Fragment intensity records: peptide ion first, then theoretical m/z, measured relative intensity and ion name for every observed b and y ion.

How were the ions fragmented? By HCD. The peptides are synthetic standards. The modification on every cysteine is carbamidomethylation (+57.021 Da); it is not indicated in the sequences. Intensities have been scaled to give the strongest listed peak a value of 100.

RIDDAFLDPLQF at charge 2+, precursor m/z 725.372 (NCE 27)
166.086	12	y1
294.145	23	y2
359.680	2	b6 2+
416.222	2	b7 2+
473.735	9	b8 2+
500.246	4	b4
504.282	19	y4
522.261	38	b9 2+
571.283	4	b5
578.803	3	b10 2+
619.309	5	y5
642.833	4	b11 2+
718.352	12	b6
831.436	26	b7
946.463	100	b8
1043.516	3	b9
1156.600	40	b10
1284.658	3	b11

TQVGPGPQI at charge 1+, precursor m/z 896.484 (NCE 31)
230.114	11	b2
260.160	2	y2
329.182	3	b3
357.213	41	y3
386.203	3	b4
414.235	11	y4
511.287	100	y5
540.278	3	b6
568.309	67	y6
667.377	17	y7
765.389	3	b8

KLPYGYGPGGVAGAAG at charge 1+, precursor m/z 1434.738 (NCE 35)
242.186	6	b2
275.135	3	y4
339.239	3	b3
346.172	8	y5
445.241	6	y6
502.262	2	y7
502.302	2	b4
559.324	6	b5
656.336	99	y9
713.358	100	y10
722.387	22	b6
779.409	28	b7
876.421	22	y11
933.442	34	y12
990.504	18	b10
1089.573	36	b11
1096.506	7	y13
1160.610	25	b12
1193.559	79	y14
1217.631	7	b13
1288.668	16	b14
1306.643	8	y15
1359.706	9	b15

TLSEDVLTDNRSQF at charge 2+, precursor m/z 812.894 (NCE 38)
166.086	4	y1
215.139	31	b2
294.145	2	y2
302.171	8	b3
537.278	5	y4
546.241	6	b5
645.309	3	b6
651.321	100	y5
766.348	31	y6
867.396	44	y7
980.480	36	y8
1079.548	14	y9
1194.575	10	y10
1410.650	12	y12

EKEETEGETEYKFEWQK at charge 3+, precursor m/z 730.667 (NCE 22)
147.113	19	y1
258.145	16	b2
275.171	4	y2
387.187	16	b3
433.232	4	y6 2+
461.251	9	y3
514.764	22	y7 2+
516.230	7	b4
579.285	3	y8 2+
581.741	2	b10 2+
617.278	3	b5
629.809	23	y9 2+
663.273	2	b11 2+
694.330	8	y10 2+
722.841	29	y11 2+
727.320	6	b12 2+
737.362	19	y5
746.320	3	b6
787.362	20	y12 2+
837.886	36	y13 2+
865.376	7	b14 2+
902.407	37	y14 2+
932.384	6	b8
958.415	16	b15 2+
966.929	100	y15 2+
1022.445	9	b16 2+
1028.520	4	y7
1325.538	3	b11

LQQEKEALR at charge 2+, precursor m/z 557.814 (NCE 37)
175.119	48	y1
242.150	47	b2
288.203	9	y2
308.692	7	y5 2+
359.240	31	y3
370.208	8	b3
437.243	5	y7 2+
488.283	42	y4
499.251	3	b4
501.272	11	y8 2+
616.378	52	y5
627.346	3	b5
745.420	56	y6
873.479	100	y7
1001.537	7	y8

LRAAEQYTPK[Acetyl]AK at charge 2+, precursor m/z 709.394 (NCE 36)
147.113	42	y1
218.150	50	y2
270.192	9	b2
335.188	4	b6 2+
388.255	21	y3
412.267	3	b4
467.243	14	b8 2+
485.308	100	y4
541.309	25	b5
586.356	12	y5
669.368	43	b6
832.431	44	b7
877.478	3	y7
933.479	91	b8
1030.532	3	b9
1148.595	7	y10
1200.637	28	b10
1271.674	15	b11

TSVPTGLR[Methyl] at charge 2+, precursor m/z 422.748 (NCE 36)
189.087	22	b2
189.135	37	y1
279.174	20	y5 2+
302.219	6	y2
359.240	14	y3
460.288	31	y4
557.341	100	y5
656.409	8	y6
743.441	3	y7

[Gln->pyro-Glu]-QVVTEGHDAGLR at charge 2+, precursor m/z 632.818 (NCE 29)
175.119	17	y1
211.108	3	b2
288.203	3	y2
310.176	25	b3
334.677	16	y6 2+
345.224	15	y3
363.188	28	y7 2+
411.224	35	b4
416.262	46	y4
425.190	1	b8 2+
427.709	23	y8 2+
478.233	100	y9 2+
527.767	39	y10 2+
531.289	35	y5
540.266	2	b5
577.302	1	y11 2+
597.288	2	b6
668.347	23	y6
725.369	74	y7
734.347	6	b7
849.374	12	b8
854.411	28	y8
920.411	3	b9
955.459	31	y9
977.432	3	b10
1054.528	2	y10
1090.516	4	b11

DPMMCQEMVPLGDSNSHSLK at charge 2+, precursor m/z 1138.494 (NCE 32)
147.113	1	y1
213.087	7	b2
260.197	1	y2
344.127	27	b3
347.229	4	y3
475.168	11	b4
484.288	7	y4
571.320	6	y5
635.199	10	b5
685.363	3	y6
763.257	7	b6
772.395	17	y7
887.422	3	y8
892.300	23	b7
944.443	14	y9
1023.340	14	b8
1057.527	5	y10
1122.409	7	b9
1154.580	100	y11
1253.648	15	y12
1384.689	7	y13
1513.732	7	y14
1801.821	2	y16
1932.861	2	y17